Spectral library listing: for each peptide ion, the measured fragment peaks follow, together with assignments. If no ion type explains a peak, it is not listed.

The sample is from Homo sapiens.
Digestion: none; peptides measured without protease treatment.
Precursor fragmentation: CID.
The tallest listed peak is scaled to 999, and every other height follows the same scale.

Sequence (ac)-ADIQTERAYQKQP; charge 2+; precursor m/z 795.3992
342.166 (14) b3
372.227 (28) y3
385.221 (26) QKQ internal
681.363 (88) y11^2
728.862 (680) b12-H2O^2
737.869 (999) b12^2
786.889 (155) parent-NH3^2
856.411 (30) b7
890.476 (31) y7
927.456 (60) b8
1019.524 (27) y8
1090.518 (110) b9
1120.574 (27) y9
1218.575 (233) b10
1346.668 (401) b11
Chance of being right: 99%

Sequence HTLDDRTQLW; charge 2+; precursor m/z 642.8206
239.112 (29) b2
449.211 (27) b4-H2O
467.224 (48) b4
484.230 (94) b8^2
531.766 (92) b9-H2O^2
540.778 (222) b9^2
633.810 (999) parent-H2O^2
703.382 (40) y5
818.407 (63) y6
933.438 (55) y7
1046.545 (142) y8
1147.571 (70) y9
Chance of being right: 99%

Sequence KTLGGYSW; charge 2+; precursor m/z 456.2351
205.098 (293) y1
292.129 (376) y2
343.237 (190) b3
400.258 (112) b4
447.229 (604) parent-H2O^2
569.239 (248) y5
620.343 (447) b6
682.324 (153) y6
707.374 (999) b7
Chance of being right: 99%

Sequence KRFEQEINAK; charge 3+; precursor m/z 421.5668
129.102 (22) y1-H2O
147.114 (28) y1
218.151 (31) y2
258.109 (20) EQ internal
268.177 (55) b2-NH3
272.648 (57) b4-NH3^2
281.162 (51) b4^2
315.169 (24) y3-NH3
332.193 (87) y3
336.677 (236) b5-NH3^2
342.688 (33) y6-H2O^2
351.696 (22) y6^2
401.197 (140) b6-NH3^2
409.715 (22) b6^2
415.569 (22) parent-H2O^3
415.891 (999) parent-NH3^3
445.277 (186) y4
457.745 (28) b7-NH3^2
523.279 (41) b8^2
544.292 (77) b4-NH3
550.284 (64) b9-NH3^2
556.317 (26) y5-H2O
558.792 (81) b9^2
559.288 (87) y9-NH3^2
561.323 (29) b4
567.800 (185) y9^2
568.298 (233) y9^2 iso1
574.321 (183) y5
702.391 (23) y6
801.396 (44) b6-NH3
Chance of being right: 99%